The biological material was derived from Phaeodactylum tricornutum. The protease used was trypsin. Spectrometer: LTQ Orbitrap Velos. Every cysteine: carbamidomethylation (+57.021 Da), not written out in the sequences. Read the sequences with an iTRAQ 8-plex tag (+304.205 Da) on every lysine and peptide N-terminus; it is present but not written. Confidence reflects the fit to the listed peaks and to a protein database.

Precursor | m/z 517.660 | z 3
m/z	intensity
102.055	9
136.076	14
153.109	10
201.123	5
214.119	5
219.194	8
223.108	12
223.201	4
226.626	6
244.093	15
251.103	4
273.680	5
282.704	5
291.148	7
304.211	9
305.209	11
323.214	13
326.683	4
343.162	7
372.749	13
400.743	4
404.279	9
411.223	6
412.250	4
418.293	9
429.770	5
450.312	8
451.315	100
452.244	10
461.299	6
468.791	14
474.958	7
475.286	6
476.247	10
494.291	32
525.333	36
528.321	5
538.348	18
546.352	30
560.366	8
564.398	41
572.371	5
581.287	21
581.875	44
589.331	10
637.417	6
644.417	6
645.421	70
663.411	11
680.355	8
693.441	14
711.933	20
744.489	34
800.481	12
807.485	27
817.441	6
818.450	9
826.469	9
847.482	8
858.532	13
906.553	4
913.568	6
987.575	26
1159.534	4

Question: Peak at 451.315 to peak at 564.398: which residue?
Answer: A difference of 113.083 is observed; it matches leucine or isoleucine (L/I), residue mass 113.084.

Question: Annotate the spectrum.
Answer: 451.315 is y1; 564.398 is y2; 282.704 is y2^2; 693.441 is y3; 807.485 is y4; 906.553 is y5; 418.293 is b1; 546.352 is b3; 645.421 is b4; 744.489 is b5; 858.532 is b6; 987.575 is b7; 214.119 is int(VN); 244.093 is int(NE); 343.162 is int(VNE); 102.055 is Imm-E; 305.209 is tag ion

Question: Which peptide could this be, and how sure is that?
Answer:
1. LGAVVNEIK: 0.99

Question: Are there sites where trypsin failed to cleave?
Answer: None present.

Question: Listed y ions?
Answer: y1, y2, y3, y4 and y5.

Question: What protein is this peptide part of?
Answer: Phenylalanine--tRNA ligase alpha subunit (PTTT1_LOCUS4558, A0A8J9S2H4), residues 69 to 77.

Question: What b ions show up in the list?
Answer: b1, b3, b4, b5, b6 and b7.